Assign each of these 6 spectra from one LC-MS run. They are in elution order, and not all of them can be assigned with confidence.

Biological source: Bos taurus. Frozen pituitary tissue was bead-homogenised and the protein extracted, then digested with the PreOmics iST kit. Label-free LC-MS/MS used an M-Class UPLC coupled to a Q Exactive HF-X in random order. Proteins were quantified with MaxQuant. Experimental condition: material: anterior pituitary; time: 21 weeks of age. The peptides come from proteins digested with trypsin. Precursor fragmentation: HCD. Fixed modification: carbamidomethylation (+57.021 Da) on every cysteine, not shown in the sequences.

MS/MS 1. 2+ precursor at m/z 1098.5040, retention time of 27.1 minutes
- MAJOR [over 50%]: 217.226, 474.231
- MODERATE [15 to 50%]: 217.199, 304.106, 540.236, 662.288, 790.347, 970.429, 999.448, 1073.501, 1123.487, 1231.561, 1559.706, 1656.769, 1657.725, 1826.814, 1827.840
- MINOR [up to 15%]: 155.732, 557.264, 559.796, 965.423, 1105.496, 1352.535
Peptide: GAAGP(+15.99)P(+15.99)GPP(+15.99)GSAGTP(+15.99)GLQGMP(+15.99)GER [40%]; alternatively other [60%]
Peak identities:
474.23,y4
540.24,b7
662.29,y6
790.35,y7
965.42,b12
970.43,y20^2
1073.50,y10
1105.50,b14-H2O
1123.49,b14
1231.56,y12
1559.71,y16
1656.77,y17
1826.81,y19

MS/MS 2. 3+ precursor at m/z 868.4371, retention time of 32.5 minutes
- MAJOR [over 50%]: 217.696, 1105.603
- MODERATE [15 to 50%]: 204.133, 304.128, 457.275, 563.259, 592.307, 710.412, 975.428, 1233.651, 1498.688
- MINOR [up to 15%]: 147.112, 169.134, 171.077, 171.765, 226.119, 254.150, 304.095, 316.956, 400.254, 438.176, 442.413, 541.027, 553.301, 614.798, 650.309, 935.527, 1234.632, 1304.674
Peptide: GERGYP(+15.99)GNAGPVGAAGAP(+15.99)GPQGPVGPVGK [35%]; alternatively other [65%]
Peak identities:
147.11,y1
171.08,int(P(+15.99)G)
204.13,y2
226.12,int(PQ)
254.15,int(GPV)
400.25,y4
457.28,y5
553.30,y12^2
563.26,b5
614.80,b13^2
650.31,b14^2
710.41,y8
935.53,y10
975.43,b10
1105.60,y12
1233.65,y14
1304.67,y15
1498.69,b17

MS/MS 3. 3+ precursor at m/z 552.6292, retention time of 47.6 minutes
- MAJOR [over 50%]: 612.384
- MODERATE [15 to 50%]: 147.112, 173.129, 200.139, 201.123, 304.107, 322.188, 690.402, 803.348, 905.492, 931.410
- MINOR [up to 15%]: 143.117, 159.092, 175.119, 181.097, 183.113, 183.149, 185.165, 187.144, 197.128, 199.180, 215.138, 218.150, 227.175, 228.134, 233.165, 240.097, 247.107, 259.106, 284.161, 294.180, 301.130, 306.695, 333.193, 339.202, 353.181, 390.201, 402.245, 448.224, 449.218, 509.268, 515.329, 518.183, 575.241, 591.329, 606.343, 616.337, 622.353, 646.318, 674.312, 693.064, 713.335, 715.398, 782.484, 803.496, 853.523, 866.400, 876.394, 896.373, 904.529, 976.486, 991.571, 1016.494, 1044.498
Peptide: SREDSVEAGLPLQVR [99%]
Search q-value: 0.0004
Peak identities:
175.12,y1
306.70,y5^2
339.20,int(PLQ)
402.25,y3
515.33,y4
575.24,b5
612.38,y5
646.32,a6
674.31,b6
782.48,y7
803.35,b7
853.52,y8
931.41,b9
1016.49,a10
1044.50,b10

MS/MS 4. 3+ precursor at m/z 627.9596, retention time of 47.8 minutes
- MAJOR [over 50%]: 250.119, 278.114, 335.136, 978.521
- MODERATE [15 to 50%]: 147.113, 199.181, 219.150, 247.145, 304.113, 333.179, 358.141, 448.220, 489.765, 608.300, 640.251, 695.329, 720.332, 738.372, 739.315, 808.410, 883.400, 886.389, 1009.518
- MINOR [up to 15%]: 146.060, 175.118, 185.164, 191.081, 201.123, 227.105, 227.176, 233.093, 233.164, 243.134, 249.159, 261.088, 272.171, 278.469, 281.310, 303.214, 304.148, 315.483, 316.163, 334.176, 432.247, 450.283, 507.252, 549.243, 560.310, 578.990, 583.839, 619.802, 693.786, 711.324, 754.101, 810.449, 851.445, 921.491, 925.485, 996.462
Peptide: HVGEGCVFIYCQVGEK [99%]
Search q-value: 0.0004
Peak identities:
147.11,y1
333.18,y3
432.25,y4
560.31,y5
640.25,b6
711.32,a7
720.33,y6
739.32,b7
883.40,y7
886.39,b8
996.46,y8

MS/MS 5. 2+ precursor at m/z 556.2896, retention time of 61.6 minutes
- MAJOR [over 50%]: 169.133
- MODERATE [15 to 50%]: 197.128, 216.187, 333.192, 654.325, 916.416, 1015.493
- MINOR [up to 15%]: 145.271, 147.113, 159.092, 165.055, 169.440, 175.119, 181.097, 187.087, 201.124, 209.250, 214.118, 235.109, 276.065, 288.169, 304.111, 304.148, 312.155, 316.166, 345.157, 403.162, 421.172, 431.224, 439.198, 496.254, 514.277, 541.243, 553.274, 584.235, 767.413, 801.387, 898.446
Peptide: VNMLLNHDR [80%]; alternatively other [20%]
Peak identities:
175.12,y1
214.12,b2
345.16,b3
541.24,y4
654.33,y5
767.41,y6
898.45,y7

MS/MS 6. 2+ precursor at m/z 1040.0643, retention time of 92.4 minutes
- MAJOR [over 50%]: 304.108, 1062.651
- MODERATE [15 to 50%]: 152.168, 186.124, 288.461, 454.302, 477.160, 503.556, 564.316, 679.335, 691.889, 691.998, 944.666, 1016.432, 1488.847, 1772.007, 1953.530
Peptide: MEDTLVNNVPLPSTLPLPK picked at isotope +1 [60%]; alternatively other [40%]
Peak identities:
454.30,y4
477.16,b4
1062.65,y10